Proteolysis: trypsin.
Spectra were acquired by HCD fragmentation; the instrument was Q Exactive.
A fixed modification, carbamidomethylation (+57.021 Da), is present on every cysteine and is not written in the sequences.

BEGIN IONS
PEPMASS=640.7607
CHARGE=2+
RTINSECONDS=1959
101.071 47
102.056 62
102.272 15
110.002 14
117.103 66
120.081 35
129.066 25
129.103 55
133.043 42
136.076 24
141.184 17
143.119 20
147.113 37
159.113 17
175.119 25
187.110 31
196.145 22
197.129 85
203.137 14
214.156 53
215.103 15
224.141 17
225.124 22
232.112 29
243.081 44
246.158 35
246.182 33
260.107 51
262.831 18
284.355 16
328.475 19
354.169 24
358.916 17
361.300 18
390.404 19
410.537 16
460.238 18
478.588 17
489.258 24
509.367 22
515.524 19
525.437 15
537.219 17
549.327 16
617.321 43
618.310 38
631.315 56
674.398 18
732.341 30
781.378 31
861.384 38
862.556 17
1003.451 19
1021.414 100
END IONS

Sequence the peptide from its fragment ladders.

The precursor, m/z 640.7607 with charge state 2+, has neutral mass 1279.507 Da.

y ions read from the C-terminal end; the starting point is water plus a proton (19.018):
y1 175.119: +156.101 = R
y2 246.158: +71.039 = A
y4 489.258: +243.100 = maybe D + Q, or E + N, or G + W; order not shown
y5 617.321: +128.063 = Q
y6 732.341: +115.020 = D
y7 861.384: +129.043 = E
y8 1021.414: +160.030 = C(+57.02)
Subtracting the last y ion from MH+: 259.10 = maybe C(+57.02) + V, or M + Q; order not shown

Putting the steps together: (259.10 Da)CEDQ(243.100 Da)AR. This is not a full sequence.

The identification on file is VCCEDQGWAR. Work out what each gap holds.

259.10 Da is VC[+57.0215], whose residues add up to 259.099.
243.100 Da is GW, whose residues add up to 243.101.
Peptide mass: 1279.507 Da (calculated).

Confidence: firm
Peak annotations: 1021.414 -> y8; 102.056 -> immonium E; 260.107 -> b2; 101.071 -> immonium Q; 617.321 -> y5; 133.043 -> immonium C(cam); 861.384 -> y7; 246.158 -> y2; 732.341 -> y6; 232.112 -> a2; 175.119 -> y1; 489.258 -> y4